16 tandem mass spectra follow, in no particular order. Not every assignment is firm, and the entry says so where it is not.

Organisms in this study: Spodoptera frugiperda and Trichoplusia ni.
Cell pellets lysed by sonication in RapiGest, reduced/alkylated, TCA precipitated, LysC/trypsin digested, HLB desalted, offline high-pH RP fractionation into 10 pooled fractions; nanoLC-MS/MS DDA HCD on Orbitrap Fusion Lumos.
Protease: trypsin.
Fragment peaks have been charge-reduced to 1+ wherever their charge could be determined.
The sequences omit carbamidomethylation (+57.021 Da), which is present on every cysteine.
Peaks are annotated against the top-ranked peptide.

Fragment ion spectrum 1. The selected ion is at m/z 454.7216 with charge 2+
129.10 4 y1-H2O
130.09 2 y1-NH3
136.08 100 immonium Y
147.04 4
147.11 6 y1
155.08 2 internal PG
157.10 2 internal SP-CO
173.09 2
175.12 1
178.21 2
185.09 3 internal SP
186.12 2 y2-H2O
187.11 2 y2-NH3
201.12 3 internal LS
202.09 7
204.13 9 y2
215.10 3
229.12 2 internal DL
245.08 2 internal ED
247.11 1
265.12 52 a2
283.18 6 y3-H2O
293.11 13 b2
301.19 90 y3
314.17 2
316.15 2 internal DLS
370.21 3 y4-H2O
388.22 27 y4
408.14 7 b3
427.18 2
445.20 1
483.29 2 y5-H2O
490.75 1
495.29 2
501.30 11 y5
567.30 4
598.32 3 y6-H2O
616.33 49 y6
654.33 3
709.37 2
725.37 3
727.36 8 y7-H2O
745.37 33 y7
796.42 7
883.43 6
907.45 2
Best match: YEDLSPGK
Confidence: 99%
Close rivals: -
Cleavages seen: 7 of 7
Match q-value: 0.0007
Species: Trichoplusia ni

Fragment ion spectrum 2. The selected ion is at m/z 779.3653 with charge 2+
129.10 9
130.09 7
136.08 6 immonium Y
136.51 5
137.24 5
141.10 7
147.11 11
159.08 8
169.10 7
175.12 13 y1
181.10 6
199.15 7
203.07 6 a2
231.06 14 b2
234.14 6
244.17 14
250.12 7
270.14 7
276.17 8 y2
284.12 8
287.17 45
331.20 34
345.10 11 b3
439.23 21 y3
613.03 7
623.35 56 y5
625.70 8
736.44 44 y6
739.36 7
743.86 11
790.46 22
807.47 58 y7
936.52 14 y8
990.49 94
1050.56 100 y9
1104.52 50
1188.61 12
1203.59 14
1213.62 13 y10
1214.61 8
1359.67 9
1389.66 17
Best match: DDNYNEAIALYTR
Confidence: 99%
Close rivals: -
Cleavages seen: 10 of 12
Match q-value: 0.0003
Species: Trichoplusia ni

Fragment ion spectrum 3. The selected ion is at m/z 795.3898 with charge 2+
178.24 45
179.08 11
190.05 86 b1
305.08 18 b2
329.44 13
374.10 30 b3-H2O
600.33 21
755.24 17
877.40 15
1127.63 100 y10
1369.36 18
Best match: [Acetyl]-M[Oxidation]DSAPAQEVTELLK
Confidence: 60%
Close rivals: anything else (40%)

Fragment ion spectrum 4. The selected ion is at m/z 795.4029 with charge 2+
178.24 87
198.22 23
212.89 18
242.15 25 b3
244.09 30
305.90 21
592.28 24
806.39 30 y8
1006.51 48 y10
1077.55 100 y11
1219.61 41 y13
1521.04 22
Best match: AGIEAAATVATAASEEK
Confidence: 90%
Close rivals: -
Cleavages seen: 5 of 16
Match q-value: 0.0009
Species: Trichoplusia ni

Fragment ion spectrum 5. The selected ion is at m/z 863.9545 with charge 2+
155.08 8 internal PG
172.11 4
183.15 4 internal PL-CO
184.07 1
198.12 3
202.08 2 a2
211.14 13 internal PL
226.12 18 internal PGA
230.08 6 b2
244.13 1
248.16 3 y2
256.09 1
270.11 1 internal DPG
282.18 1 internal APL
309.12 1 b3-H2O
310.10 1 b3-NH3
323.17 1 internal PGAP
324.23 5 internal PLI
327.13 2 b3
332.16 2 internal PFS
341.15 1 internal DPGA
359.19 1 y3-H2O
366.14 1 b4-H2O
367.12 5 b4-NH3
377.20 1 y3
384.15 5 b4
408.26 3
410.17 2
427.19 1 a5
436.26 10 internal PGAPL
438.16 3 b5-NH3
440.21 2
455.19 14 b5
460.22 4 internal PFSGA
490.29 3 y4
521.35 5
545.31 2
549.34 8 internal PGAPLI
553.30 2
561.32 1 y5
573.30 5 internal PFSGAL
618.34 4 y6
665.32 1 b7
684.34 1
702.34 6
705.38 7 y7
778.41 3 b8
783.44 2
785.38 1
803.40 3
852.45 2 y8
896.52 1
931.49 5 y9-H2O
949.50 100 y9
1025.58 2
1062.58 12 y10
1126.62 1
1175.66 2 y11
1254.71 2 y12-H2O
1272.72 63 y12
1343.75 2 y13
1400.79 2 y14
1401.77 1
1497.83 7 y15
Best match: NDPGAPLIPFSGALETK
Confidence: 99%
Close rivals: -
Cleavages seen: 14 of 16
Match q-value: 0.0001

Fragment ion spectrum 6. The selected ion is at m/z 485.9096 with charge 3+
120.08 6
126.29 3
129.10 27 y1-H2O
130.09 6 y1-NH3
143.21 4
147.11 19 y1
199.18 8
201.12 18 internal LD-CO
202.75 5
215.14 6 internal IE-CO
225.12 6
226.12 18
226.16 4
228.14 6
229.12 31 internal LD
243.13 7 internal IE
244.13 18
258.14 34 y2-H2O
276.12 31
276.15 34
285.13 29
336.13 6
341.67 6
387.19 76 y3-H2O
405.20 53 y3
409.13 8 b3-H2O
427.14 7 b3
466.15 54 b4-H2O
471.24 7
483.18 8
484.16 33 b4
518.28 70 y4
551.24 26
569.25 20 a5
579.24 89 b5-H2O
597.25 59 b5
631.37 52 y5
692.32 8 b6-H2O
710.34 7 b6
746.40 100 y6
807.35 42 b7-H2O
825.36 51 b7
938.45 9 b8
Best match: ECHGILDLIEEK
Confidence: 99%
Close rivals: -
Cleavages seen: 8 of 11
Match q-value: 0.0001
Species: Trichoplusia ni

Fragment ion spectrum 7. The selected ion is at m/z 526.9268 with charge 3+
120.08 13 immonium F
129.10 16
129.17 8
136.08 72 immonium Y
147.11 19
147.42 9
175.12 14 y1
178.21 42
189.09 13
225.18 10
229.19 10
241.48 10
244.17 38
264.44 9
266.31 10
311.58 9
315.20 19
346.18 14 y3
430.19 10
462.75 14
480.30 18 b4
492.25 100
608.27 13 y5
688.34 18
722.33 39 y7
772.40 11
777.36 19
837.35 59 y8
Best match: KTIHYVDGGDFGNR
Confidence: 90%
Close rivals: -
Cleavages seen: 6 of 13
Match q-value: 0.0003

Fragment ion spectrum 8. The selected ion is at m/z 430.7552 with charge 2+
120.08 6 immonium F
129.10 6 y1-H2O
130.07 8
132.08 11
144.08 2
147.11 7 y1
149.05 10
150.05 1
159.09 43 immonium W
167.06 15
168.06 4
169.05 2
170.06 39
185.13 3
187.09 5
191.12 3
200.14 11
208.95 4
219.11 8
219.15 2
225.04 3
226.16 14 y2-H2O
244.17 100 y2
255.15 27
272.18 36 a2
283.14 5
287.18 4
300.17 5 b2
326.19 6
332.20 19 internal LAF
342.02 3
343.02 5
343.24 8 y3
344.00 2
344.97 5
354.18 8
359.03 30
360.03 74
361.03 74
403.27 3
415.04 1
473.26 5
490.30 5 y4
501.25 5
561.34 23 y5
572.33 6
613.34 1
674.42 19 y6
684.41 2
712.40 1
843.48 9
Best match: WLAFVPK
Confidence: 99%
Close rivals: -
Cleavages seen: 6 of 6
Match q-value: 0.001
Species: Trichoplusia ni

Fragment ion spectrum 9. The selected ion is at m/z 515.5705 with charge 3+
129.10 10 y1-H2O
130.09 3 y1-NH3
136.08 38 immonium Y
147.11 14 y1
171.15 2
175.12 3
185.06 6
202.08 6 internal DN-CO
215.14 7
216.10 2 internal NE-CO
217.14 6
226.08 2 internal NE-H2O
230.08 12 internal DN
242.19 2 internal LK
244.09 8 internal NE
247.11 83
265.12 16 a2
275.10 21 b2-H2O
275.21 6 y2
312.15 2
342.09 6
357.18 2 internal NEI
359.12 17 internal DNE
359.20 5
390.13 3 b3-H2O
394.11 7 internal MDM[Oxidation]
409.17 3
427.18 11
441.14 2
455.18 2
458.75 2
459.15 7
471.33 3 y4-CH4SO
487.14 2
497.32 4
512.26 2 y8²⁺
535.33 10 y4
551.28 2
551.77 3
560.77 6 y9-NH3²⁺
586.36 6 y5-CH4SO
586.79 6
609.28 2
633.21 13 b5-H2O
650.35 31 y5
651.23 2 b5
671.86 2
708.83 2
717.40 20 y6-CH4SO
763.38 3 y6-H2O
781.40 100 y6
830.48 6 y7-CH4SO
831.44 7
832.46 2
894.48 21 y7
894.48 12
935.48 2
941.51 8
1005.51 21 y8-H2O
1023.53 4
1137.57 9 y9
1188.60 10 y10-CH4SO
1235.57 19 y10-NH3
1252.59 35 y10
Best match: EYDNEIMDM[Oxidation]LKK
Confidence: 99%
Close rivals: -
Cleavages seen: 9 of 11
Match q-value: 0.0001

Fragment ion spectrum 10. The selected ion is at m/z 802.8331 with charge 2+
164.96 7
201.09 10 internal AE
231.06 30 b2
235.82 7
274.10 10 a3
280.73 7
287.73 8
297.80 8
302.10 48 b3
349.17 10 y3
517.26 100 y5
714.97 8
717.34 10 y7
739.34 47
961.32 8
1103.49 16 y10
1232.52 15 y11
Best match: DDAAEEEQAEPASDK
Confidence: 99%
Close rivals: -
Cleavages seen: 7 of 14
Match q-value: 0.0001
Species: Trichoplusia ni

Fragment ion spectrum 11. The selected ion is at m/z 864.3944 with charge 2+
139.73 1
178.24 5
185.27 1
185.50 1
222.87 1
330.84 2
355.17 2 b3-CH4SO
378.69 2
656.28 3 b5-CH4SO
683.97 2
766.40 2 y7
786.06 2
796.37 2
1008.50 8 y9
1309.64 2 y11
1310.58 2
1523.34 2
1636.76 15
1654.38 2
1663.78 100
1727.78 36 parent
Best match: M[Oxidation]RDWDEIYNSAGVR
Confidence: 60%
Close rivals: anything else (40%)

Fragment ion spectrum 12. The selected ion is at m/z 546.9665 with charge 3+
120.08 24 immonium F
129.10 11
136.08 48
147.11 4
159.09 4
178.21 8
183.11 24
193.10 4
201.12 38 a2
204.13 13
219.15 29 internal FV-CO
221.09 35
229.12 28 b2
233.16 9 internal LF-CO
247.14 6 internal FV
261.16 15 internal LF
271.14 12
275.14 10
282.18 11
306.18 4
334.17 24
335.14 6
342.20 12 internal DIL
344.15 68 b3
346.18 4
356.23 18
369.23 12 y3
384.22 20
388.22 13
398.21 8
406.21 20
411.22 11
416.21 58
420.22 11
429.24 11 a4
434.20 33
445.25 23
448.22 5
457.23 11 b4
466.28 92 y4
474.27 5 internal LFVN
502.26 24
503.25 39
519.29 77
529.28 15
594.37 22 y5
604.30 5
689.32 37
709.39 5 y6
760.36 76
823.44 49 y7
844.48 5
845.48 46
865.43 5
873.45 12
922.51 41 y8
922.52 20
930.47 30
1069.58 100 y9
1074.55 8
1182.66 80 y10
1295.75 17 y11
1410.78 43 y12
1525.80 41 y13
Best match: LDDILFVNDKPPPR
Confidence: 99%
Close rivals: -
Cleavages seen: 11 of 13
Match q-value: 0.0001
Species: Trichoplusia ni

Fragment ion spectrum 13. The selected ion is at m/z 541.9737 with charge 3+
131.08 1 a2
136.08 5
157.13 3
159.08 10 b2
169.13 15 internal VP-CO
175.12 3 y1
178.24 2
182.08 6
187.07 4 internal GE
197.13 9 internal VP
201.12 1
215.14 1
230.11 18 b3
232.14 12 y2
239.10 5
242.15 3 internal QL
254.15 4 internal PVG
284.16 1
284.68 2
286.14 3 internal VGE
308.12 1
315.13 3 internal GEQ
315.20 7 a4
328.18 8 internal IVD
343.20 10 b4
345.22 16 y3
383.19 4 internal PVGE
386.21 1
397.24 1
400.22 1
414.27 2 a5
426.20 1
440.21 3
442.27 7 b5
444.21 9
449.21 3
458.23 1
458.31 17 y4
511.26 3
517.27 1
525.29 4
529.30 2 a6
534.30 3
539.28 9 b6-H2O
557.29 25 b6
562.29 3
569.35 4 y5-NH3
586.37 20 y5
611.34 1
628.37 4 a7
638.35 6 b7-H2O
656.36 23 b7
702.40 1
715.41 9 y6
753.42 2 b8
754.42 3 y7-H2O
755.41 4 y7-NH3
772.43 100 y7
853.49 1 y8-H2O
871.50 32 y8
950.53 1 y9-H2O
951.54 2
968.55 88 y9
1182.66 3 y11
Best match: TGAIVDVPVGEQLLGR
Confidence: 99%
Close rivals: -
Cleavages seen: 14 of 15
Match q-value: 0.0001

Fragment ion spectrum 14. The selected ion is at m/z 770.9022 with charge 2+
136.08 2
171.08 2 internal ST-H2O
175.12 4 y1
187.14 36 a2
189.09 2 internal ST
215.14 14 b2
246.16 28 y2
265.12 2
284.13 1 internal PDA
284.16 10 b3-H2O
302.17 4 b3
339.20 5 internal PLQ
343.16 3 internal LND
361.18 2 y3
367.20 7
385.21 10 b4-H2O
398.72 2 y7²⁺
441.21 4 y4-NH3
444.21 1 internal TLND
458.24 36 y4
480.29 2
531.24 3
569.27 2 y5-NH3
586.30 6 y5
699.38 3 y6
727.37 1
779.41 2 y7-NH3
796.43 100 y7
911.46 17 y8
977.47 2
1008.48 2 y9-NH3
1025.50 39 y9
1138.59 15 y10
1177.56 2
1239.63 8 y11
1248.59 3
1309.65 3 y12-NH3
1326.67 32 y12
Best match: TISTLNDPLQPDAR
Confidence: 99%
Close rivals: -
Cleavages seen: 12 of 13
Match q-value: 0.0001
Species: Trichoplusia ni

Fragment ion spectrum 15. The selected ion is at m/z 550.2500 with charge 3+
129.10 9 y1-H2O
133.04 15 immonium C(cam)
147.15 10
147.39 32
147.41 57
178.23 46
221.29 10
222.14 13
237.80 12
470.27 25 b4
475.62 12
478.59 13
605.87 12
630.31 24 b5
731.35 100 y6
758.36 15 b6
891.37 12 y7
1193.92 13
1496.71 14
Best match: RAELCQCPNCVNK
Confidence: 90%
Close rivals: -
Cleavages seen: 4 of 12
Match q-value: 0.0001

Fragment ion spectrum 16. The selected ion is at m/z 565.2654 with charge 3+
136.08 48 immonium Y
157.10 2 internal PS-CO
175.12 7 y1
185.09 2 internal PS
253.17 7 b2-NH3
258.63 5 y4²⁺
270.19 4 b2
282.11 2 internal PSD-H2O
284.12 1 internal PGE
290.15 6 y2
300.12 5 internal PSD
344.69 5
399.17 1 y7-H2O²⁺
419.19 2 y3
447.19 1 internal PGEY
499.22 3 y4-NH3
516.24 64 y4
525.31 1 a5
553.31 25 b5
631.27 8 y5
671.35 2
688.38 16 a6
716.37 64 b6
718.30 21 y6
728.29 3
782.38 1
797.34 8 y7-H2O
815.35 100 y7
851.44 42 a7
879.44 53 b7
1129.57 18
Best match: IRPGEYYPSDPEDR
Confidence: 99%
Close rivals: -
Cleavages seen: 10 of 13
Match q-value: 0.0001
Species: Trichoplusia ni